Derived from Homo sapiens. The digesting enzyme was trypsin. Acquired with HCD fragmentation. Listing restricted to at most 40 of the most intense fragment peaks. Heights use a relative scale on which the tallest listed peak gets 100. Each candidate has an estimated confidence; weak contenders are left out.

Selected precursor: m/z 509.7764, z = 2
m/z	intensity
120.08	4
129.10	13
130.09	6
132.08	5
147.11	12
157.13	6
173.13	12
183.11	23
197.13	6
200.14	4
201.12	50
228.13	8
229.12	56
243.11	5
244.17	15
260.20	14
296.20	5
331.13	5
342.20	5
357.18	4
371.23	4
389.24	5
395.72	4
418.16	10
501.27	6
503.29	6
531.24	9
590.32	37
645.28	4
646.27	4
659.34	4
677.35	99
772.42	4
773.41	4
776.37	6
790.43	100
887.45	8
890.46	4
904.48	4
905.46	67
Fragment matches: 129.10 = y1-H2O, 130.09 = y1-NH3, 147.11 = y1, 201.12 = a2, 229.12 = b2, 260.20 = y2, 331.13 = int(SNE), 342.20 = b3, 357.18 = int(NEL), 371.23 = y3-H2O, 389.24 = y3, 395.72 = y7²⁺, 418.16 = int(SSNE), 590.32 = y5, 659.34 = y6-H2O, 677.35 = y6, 772.42 = y7-H2O, 790.43 = y7, 887.45 = y8-H2O, 905.46 = y8
Top candidate: LN[Deamidated]LSSNELK [confident, 99%]
Modified residues: deamidation on N2
Elemental formula: C43H75N11O17
Bonds covered: 7 of 8
Organism: Homo sapiens
Observed mass: 1017.538 Da